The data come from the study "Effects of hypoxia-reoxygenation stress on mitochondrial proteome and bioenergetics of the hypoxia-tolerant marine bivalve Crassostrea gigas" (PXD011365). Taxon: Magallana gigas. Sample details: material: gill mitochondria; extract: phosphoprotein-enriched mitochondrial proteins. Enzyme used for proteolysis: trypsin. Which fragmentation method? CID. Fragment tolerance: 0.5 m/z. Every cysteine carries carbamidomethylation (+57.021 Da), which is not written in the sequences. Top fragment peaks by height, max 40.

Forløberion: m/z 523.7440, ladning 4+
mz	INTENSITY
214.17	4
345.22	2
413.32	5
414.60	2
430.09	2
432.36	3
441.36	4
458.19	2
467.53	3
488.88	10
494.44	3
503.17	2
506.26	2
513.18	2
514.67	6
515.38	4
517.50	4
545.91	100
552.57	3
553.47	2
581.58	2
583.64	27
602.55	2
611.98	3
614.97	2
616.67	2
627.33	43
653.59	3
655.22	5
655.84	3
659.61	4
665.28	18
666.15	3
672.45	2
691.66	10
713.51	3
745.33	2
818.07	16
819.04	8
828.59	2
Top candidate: VNMIPGHDGVVEDADHCVK (confidence 0.98)
Modified residues: only the fixed ones; Calculated monoisotopic mass: 2090.9514 Da; Error: -2.1 ppm; Share of listed intensity explained: 66%; Observed mass: 2090.947 Da; Order taken from the database: P5-H7, D8-K19
Peak labels: b2 = 214.17, b3 = 345.22, b4 = 458.19, y15^3 = 545.91, y16^3 = 583.64, y17^3 = 627.33, y18^3 = 665.28, y12^2 = 672.45, y15^2 = 818.07